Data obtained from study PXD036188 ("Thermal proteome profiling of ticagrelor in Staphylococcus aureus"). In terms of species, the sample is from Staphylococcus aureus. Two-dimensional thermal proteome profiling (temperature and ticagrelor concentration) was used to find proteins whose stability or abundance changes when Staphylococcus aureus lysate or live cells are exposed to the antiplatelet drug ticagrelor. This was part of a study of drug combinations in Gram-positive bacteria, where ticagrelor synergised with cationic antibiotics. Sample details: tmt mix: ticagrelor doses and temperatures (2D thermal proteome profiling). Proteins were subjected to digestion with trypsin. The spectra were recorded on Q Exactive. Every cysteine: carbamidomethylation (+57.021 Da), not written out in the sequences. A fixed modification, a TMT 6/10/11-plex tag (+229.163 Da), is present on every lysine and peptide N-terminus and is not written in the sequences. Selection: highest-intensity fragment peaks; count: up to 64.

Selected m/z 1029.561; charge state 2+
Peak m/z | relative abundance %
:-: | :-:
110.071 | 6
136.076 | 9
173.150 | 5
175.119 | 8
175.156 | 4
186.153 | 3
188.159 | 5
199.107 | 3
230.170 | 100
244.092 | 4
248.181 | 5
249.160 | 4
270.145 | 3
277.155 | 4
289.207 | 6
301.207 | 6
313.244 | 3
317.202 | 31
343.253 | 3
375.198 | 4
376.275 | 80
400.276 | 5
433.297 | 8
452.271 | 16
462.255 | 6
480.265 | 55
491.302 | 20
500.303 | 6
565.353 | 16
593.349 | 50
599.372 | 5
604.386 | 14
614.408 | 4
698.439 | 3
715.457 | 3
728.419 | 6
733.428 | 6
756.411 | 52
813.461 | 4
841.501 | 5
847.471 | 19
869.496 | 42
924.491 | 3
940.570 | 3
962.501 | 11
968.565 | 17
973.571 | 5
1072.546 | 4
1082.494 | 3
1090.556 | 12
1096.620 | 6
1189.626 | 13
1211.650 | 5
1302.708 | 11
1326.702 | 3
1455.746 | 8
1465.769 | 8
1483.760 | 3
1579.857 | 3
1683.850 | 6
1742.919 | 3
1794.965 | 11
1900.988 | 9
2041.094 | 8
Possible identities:
1. SYIYLVQDNEIDK [confident, 99%]
Cleavages seen: 12 of 12 | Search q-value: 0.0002 | Observed mass: 2057.107 Da | Order not shown by the fragments: none
What each peak is: immonium Y at 136.076 | whole tag at 230.170 | internal QD at 244.092 | internal YI-CO at 249.160 | internal YI at 277.155 | a1 at 289.207 | b1 at 317.202 | y1 at 376.275 | a2 at 452.271 | b2-H2O at 462.255 | b2 at 480.265 | y2 at 491.302 | a3 at 565.353 | b3 at 593.349 | y3 at 604.386 | a4 at 728.419 | y4 at 733.428 | b4 at 756.411 | a5 at 841.501 | y5 at 847.471 | b5 at 869.496 | a6 at 940.570 | y6 at 962.501 | b6 at 968.565 | y7-H2O at 1072.546 | y7 at 1090.556 | b7 at 1096.620 | y8 at 1189.626 | b8 at 1211.650 | y9 at 1302.708 | y10 at 1465.769